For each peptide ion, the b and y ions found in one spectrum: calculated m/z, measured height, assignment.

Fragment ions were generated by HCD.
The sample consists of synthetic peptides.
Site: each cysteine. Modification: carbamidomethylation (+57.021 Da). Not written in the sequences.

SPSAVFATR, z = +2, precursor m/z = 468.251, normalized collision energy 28
175.119 60 y1
185.092 589 b2
272.124 160 b3
276.167 50 y2
297.174 50 y5²⁺
343.161 220 b4
347.204 230 y3
376.208 20 y7²⁺
424.735 999 y8²⁺
442.230 130 b5
494.272 969 y4
589.298 10 b6
593.341 609 y5
664.378 420 y6
751.410 919 y7
761.383 30 b8
848.462 40 y8

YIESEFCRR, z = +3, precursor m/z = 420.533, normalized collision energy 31
175.119 60 y1
277.155 20 b2
319.663 80 y4²⁺
384.185 20 y5²⁺
427.701 290 y6²⁺
492.222 999 y7²⁺
493.229 40 b4
548.764 529 y8²⁺

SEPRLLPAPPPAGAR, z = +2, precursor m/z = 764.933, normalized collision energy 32
175.119 50 y1
470.236 30 b4
481.277 20 b9²⁺
529.803 10 b10²⁺
656.896 999 y13²⁺
665.373 50 y7
696.404 30 b6
833.463 170 y9
864.494 80 b8
946.547 40 y10
961.547 20 b9
1059.631 50 y11
1354.748 20 b14

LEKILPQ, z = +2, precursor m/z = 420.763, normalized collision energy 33
243.134 270 b2
244.129 40 y2
299.700 120 y5²⁺
357.213 999 y3
364.221 10 y6²⁺
371.229 320 b3
470.297 110 y4
484.313 370 b4
598.392 180 y5
727.435 120 y6

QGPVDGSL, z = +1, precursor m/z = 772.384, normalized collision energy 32
132.102 54 y1
186.087 108 b2
219.134 135 y2
283.140 270 b3
382.208 216 b4
391.182 162 y4
490.251 54 y5
497.235 189 b5
554.257 54 b6
587.304 999 y6
641.289 243 b7
644.325 108 y7

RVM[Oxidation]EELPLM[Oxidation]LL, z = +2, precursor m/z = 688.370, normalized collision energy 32
132.102 10 y1
245.186 150 y2
331.152 20 b5²⁺
387.694 110 b6²⁺
392.221 90 y3
403.212 20 b3
436.221 280 b7²⁺
492.763 60 b8²⁺
532.255 20 b4
566.280 90 b9²⁺
602.358 120 y5
661.297 200 b5
715.442 10 y6
774.381 999 b6
871.434 10 b7
984.518 440 b8
1131.554 280 b9
1244.638 10 b10

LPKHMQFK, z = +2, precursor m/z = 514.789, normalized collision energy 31
147.113 80 y1
211.144 70 b2
294.181 80 y2
339.239 50 b3
345.673 40 y5²⁺
409.721 150 y6²⁺
422.240 40 y3
441.736 20 b7²⁺
458.247 999 y7²⁺
553.280 120 y4
607.338 20 b5
690.339 340 y5
735.397 40 b6
818.434 180 y6
882.465 40 b7
915.487 120 y7

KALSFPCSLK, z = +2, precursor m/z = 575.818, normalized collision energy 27
147.113 224 y1
200.139 289 b2
260.197 66 y2
313.223 237 b3
347.229 66 y3
400.255 105 b4
446.223 13 b8²⁺
476.252 26 y8²⁺
507.260 26 y4
547.324 263 b5
604.312 776 y5
644.377 13 b6
751.381 342 y6
804.407 39 b7
838.413 723 y7
891.439 105 b8
951.497 960 y8
1004.523 197 b9
1022.534 999 y9

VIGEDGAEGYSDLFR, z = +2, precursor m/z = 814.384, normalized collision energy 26
175.119 90 y1
213.160 529 b2
270.181 150 b3
322.187 100 y2
399.224 130 b4
435.271 130 y3
514.251 140 b5
550.298 80 y4
571.272 30 b6
615.275 20 y11²⁺
637.330 310 y5
642.309 90 b7
679.797 30 y12²⁺
708.307 240 y13²⁺
764.849 290 y14²⁺
771.352 90 b8
800.394 160 y6
828.373 20 b9
857.415 849 y7
986.458 629 y8
991.437 30 b10
1057.495 190 y9
1114.516 490 y10
1193.496 20 b12
1229.543 500 y11
1358.586 80 y12
1415.607 999 y13
1528.691 10 y14

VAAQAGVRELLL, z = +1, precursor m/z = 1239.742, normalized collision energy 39
171.113 999 b2
242.150 490 b3
245.186 90 y2
370.208 819 b4
441.246 330 b5
498.267 609 b6
597.336 260 b7
643.414 200 y5
742.482 80 y6
753.437 589 b8
799.504 180 y7
870.541 190 y8
882.479 320 b9
995.563 200 b10
998.599 70 y9
1069.636 110 y10
1108.647 280 b11

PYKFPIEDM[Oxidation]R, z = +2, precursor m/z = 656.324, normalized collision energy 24
261.123 240 b2
322.154 280 y2
389.218 320 b3
526.266 360 y8²⁺
536.287 679 b4
607.797 120 y9²⁺
776.361 999 y6
923.429 559 y7
990.493 160 b8
1051.524 160 y8

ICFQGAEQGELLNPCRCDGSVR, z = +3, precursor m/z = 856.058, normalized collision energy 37
175.119 420 y1
274.122 539 b2
418.241 999 y4
553.745 130 y9²⁺
610.767 90 y10²⁺
667.309 70 y11²⁺
723.851 190 y12²⁺
788.372 80 y13²⁺
816.883 290 y14²⁺
880.912 240 y15²⁺
945.433 160 y16²⁺
1009.463 639 y18²⁺
1073.492 160 y19²⁺
1147.026 270 y20²⁺

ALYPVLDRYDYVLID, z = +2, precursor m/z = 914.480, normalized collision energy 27
185.128 260 b2
247.129 779 y2
348.192 270 b3
360.213 190 y3
459.281 50 y4
544.313 40 b5
603.811 250 b10²⁺
657.397 50 b6
685.343 789 b11²⁺
734.877 729 b12²⁺
740.888 50 y12²⁺
791.419 140 b13²⁺
1091.588 70 b9
1171.563 80 y9
1206.615 290 b10
1284.647 250 y10
1369.679 569 b11
1383.715 50 y11
1468.747 999 b12
1480.768 440 y12
1581.831 779 b13
1643.832 40 y13